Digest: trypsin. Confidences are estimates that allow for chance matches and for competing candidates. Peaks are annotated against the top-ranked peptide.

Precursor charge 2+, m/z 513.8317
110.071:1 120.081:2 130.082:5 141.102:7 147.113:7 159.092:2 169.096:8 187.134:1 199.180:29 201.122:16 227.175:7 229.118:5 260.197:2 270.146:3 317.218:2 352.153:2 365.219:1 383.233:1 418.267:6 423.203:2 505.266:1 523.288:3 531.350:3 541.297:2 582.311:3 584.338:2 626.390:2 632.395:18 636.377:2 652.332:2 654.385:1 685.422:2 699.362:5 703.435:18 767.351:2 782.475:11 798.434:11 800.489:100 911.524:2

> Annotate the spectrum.
141.10 = PA-CO internal, 147.11 = y_1, 169.10 = PA internal, 199.18 = a_2, 227.18 = b_2, 260.20 = y_2, 270.15 = PAT internal, 317.22 = y_3, 418.27 = y_4, 531.35 = y_5, 541.30 = PATITG internal, 632.40 = y_6, 685.42 = y_7-H2O, 703.44 = y_7, 782.48 = y_8-H2O, 800.49 = y_8

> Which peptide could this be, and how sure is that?
IIPATITGLK, probability 0.99

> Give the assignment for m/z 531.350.
The ion observed at m/z 531.350 is y_5. It represents the last 5 residues (ITGLK), charge 1+.